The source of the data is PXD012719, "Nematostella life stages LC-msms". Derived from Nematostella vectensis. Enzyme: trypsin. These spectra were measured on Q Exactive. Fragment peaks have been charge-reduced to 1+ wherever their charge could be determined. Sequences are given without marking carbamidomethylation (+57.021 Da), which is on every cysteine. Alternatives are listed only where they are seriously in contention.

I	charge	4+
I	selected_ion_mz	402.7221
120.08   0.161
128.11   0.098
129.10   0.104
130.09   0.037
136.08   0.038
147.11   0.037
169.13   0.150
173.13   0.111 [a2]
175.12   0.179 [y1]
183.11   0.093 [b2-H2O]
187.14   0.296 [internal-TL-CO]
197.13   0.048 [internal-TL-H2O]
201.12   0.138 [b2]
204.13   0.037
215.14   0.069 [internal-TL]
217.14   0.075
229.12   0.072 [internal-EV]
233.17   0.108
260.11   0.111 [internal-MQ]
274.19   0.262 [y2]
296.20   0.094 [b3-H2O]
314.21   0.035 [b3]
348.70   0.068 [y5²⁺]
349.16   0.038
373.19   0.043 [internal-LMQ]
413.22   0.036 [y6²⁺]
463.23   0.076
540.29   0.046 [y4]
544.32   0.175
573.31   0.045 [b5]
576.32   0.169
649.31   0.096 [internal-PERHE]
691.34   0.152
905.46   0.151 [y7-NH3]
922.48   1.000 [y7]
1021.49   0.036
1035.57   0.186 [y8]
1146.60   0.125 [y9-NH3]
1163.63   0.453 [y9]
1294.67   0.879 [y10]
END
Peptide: VTLMQIPERHEVR (almost certain)
Calculated monoisotopic mass: 1606.8613 Da; Matched intensity: 76%; Protein: RRM domain-containing protein (NEMVEDRAFT_v1g113484, A7SCN6); Protein positions: 327-339; Order not shown by the fragments: V1-T2, H10-E11